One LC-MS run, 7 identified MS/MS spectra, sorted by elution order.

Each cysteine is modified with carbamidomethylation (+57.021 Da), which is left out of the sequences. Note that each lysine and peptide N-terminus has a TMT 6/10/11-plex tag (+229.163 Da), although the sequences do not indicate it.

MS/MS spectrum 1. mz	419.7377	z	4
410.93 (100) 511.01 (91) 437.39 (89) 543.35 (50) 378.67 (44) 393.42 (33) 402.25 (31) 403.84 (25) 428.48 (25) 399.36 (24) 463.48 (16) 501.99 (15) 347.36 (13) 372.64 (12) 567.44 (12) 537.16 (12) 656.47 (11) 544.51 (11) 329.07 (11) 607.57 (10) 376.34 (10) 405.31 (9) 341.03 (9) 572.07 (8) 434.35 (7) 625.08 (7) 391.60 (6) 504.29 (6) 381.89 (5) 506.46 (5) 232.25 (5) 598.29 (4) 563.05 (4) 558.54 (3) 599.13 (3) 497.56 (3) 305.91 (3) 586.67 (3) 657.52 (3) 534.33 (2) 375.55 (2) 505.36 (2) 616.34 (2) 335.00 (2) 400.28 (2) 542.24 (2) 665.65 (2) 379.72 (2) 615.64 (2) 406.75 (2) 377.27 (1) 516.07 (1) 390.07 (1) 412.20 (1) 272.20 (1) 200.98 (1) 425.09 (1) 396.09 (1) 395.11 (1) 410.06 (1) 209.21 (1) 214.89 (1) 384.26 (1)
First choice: VVDLM[Oxidation]AHMASK
Certainty: 95%
Intensity explained: 55%; Species: Homo sapiens; Residues the ladder does not order: V1-V2, A6-H7
Assigned peaks: 329.07 = b(1)+ or b(4)++, 341.03 = y(7)+++, 376.34 = y(1)+, 377.27 = y(1)+ 13C, 378.67 = y(8)+++, 428.48 = b(2)+ or y(6)-H2O++, 437.39 = y(6)++, 463.48 = y(2)+, 501.99 = y(7)-H2O++, 506.46 = b(7)++, 511.01 = y(7)++, 534.33 = y(3)+, 543.35 = b(3)+, 544.51 = b(3)+ 13C, 567.44 = y(8)++, 572.07 = b(8)++, 607.57 = b(9)++, 625.08 = y(9)++, 656.47 = b(4)+, 657.52 = b(4)+ 13C

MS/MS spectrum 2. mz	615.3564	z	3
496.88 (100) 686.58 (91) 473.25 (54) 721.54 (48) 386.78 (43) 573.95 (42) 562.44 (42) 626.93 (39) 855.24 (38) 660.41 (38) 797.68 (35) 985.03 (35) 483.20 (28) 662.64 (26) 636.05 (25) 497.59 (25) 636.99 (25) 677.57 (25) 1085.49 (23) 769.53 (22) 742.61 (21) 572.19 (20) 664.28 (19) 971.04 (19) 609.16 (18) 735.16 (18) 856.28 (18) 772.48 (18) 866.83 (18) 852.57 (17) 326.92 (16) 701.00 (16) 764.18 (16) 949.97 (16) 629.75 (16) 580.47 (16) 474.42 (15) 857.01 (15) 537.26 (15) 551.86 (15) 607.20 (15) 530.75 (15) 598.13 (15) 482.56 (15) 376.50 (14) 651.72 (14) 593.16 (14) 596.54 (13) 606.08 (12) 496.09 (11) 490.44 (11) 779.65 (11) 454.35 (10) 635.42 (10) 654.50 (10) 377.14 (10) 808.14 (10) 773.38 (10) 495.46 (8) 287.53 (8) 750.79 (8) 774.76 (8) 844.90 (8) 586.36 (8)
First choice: GAVDGILHMFTPK
Certainty: 99%
Intensity explained: 38%; Species: Homo sapiens; Residues the ladder does not order: A2-D4, G5-I6, P12-K13
Assigned peaks: 473.25 = y(2)+, 474.42 = y(2)+ 13C, 495.46 = y(6)++, 496.88 = b(8)++, 551.86 = y(7)++, 562.44 = b(9)++, 572.19 = b(4)+, 626.93 = b(10)-H2O++, 636.05 = b(10)++, 686.58 = b(11)++, 721.54 = y(4)+, 779.65 = y(12)++, 852.57 = y(5)+, 855.24 = b(7)+, 856.28 = b(7)+ 13C

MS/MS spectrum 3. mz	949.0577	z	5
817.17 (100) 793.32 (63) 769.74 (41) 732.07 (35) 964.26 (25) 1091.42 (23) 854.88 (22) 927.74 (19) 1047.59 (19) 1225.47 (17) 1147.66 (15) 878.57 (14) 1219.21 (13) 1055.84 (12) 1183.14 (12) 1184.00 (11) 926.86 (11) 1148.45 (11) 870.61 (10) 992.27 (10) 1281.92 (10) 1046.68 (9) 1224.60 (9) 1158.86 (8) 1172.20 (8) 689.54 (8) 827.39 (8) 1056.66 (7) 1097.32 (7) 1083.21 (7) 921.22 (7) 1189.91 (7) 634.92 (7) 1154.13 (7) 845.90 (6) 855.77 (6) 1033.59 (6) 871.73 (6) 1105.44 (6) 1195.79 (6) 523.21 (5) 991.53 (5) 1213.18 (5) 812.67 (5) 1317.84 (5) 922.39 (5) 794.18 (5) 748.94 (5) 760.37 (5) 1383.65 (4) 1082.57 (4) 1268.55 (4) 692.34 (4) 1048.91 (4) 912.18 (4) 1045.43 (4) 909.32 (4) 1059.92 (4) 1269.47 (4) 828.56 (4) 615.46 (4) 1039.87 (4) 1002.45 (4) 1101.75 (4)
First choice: HEAFESDLAAHQDRVEQIAAIAQELNELDYYDSHNVNTR
Certainty: 99%
Intensity explained: 38%; Species: Homo sapiens; Residues the ladder does not order: H1-D7, L8-A19, I21-A22, Q23-E24, N26-L28, Y31-D32, S33-R39
Assigned peaks: 692.34 = y(11)++, 793.32 = b(19)+++, 817.17 = b(20)+++, 827.39 = y(7)+, 828.56 = y(7)+ 13C, 870.61 = y(14)++, 926.86 = y(15)++, 1045.43 = b(7)+, 1055.84 = y(17)++, 1105.44 = y(9)+, 1147.66 = y(19)++, 1158.86 = b(29)+++, 1183.14 = y(20)++, 1224.60 = b(20)++, 1268.55 = y(10)+, 1269.47 = y(10)+ 13C, 1383.65 = y(11)+

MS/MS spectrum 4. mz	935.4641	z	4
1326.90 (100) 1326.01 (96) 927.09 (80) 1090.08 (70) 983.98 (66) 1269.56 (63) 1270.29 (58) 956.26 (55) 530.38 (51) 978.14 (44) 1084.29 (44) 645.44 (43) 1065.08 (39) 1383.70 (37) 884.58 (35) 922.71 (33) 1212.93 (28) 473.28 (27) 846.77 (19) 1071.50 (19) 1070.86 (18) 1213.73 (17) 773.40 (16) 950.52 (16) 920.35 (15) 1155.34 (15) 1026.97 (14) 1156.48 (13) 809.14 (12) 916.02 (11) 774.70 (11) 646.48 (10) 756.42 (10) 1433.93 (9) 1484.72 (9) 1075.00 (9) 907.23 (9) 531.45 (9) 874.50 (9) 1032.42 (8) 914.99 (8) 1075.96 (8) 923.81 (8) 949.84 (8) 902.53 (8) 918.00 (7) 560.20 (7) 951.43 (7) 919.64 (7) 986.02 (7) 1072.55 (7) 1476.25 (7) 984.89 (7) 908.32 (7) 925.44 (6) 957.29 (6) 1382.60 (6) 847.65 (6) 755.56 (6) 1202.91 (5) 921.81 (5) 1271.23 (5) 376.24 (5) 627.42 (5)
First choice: ATFAGVQTEDWGQFMHICDIINTTQDGPK
Certainty: 90%
Intensity explained: 34%; Species: Homo sapiens; Residues the ladder does not order: A1-F14, H16-I17
Assigned peaks: 376.24 = y(1)+, 473.28 = y(2)+, 530.38 = y(3)+, 531.45 = y(3)+ 13C, 627.42 = y(4)-H2O+, 645.44 = y(4)+, 646.48 = y(4)+ 13C, 755.56 = y(5)-H2O+, 756.42 = y(5)-NH3+, 773.40 = y(5)+, 874.50 = y(6)+, 884.58 = b(14)++, 949.84 = b(15)++, 1071.50 = y(8)-H2O+, 1075.00 = b(17)++, 1155.34 = b(18)++, 1212.93 = b(19)++, 1269.56 = b(20)++, 1326.01 = b(21)++, 1382.60 = b(22)++

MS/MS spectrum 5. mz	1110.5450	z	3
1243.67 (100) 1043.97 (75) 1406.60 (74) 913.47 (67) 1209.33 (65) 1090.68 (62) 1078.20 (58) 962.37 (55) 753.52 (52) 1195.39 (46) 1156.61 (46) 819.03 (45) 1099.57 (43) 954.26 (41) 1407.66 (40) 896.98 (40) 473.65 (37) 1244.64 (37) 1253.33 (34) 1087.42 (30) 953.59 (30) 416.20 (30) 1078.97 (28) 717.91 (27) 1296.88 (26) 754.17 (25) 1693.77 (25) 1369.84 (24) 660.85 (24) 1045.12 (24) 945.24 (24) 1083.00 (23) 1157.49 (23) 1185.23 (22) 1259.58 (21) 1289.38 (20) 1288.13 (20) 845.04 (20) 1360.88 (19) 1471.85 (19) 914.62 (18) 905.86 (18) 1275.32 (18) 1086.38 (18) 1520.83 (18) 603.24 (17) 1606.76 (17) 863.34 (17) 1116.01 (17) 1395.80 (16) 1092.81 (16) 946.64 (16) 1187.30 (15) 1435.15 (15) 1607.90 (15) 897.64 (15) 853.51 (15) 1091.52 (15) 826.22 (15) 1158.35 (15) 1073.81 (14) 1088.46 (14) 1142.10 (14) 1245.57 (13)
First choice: KEDDFLNNAMSSLYSGWSSFTTGASR
Certainty: 99%
Intensity explained: 53%; Species: Homo sapiens; Residues the ladder does not order: K1-D3, F5-N7, S12-L13, S18-F20, T21-R26
Assigned peaks: 416.20 = b(3)++, 660.85 = b(7)++, 717.91 = b(8)++, 753.52 = b(9)++, 819.03 = b(10)++, 913.47 = y(9)+, 914.62 = y(9)+ 13C, 946.64 = b(4)+, 953.59 = b(13)-H2O++, 962.37 = b(13)++, 1043.97 = b(14)++, 1087.42 = b(15)++, 1099.57 = y(10)+, 1116.01 = b(16)++, 1156.61 = y(11)+, 1157.49 = y(11)+ 13C, 1209.33 = b(17)++, 1243.67 = y(12)+, 1244.64 = y(12)+ 13C, 1360.88 = b(20)-H2O++, 1369.84 = b(20)++, 1406.60 = y(13)+, 1407.66 = y(13)+ 13C, 1606.76 = y(15)+, 1607.90 = y(15)+ 13C, 1693.77 = y(16)+

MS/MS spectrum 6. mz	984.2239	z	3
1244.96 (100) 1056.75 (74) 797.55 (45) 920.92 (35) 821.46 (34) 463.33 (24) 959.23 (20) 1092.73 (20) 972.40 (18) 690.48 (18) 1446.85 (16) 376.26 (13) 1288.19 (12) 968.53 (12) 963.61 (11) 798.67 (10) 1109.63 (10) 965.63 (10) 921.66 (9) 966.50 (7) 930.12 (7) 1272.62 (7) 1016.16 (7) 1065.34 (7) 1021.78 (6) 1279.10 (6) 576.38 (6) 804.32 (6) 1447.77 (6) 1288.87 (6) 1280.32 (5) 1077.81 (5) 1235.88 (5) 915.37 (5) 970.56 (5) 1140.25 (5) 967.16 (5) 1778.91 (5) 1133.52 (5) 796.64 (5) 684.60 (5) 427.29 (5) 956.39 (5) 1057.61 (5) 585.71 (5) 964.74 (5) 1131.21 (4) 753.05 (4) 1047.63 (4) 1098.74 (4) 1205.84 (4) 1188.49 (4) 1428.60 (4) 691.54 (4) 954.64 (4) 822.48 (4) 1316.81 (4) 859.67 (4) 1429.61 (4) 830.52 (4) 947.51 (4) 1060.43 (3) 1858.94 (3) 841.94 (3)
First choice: LLEVIPSQYSSPTTIATVMNLSK
Certainty: 99%
Intensity explained: 69%; Species: Homo sapiens; Residues the ladder does not order: L1-V4, P6-Q8, P12-T14
Assigned peaks: 376.26 = y(1)+, 463.33 = y(2)+, 576.38 = y(3)+, 684.60 = b(4)+, 690.48 = y(4)+, 691.54 = y(4)+ 13C, 753.05 = y(12)++, 796.64 = y(13)++, 797.55 = b(5)+, 798.67 = b(5)+ 13C, 821.46 = y(5)+, 822.48 = y(5)+ 13C, 921.66 = y(15)++, 930.12 = b(15)++, 963.61 = b(7)-H2O+, 964.74 = b(7)-H2O+ 13C, 965.63 = b(16)++, 1016.16 = b(17)++, 1056.75 = b(18)-H2O++, 1077.81 = y(18)++, 1092.73 = y(8)+, 1109.63 = b(8)+, 1131.21 = b(19)++, 1205.84 = y(9)+, 1235.88 = b(21)-H2O++, 1244.96 = b(21)++, 1272.62 = b(9)+, 1288.19 = b(22)++, 1446.85 = b(11)+, 1447.77 = b(11)+ 13C, 1858.94 = b(15)+

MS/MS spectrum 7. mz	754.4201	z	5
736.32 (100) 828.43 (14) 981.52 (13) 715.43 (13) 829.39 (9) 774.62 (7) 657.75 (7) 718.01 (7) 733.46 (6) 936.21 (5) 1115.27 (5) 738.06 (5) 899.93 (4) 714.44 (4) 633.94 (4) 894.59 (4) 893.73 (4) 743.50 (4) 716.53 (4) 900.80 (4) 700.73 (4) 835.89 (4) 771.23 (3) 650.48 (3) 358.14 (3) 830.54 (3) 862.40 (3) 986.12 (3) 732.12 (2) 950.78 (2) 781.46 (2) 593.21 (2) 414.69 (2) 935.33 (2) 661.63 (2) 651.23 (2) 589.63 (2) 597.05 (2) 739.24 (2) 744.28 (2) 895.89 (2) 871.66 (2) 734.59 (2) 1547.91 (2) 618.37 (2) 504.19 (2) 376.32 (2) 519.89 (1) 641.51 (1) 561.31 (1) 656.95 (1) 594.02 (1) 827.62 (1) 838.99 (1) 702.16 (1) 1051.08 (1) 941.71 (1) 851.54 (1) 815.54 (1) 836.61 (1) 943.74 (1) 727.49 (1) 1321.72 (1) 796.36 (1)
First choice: QSPVPILHGAAALADDLAEELQNKPLNSEIR
Certainty: 99%
Intensity explained: 14%; Species: Homo sapiens; Residues the ladder does not order: S2-D16, L17-A18, E19-Q22, P25-R31
Assigned peaks: 358.14 = b(1)+, 414.69 = y(7)++, 593.21 = y(8)++, 650.48 = y(9)++, 828.43 = y(7)+, 829.39 = y(7)+ 13C, 893.73 = b(16)++, 899.93 = y(13)++

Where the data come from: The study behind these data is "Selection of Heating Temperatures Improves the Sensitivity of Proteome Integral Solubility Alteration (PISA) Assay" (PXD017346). The biological source of the sample is Homo sapiens. Sample conditions: material: cell line lysate. The protein sample was treated with trypsin for digestion. Mass spectrometer Orbitrap Fusion, fragmentation CID. MS2 resolution: low (0.5 m/z tolerance).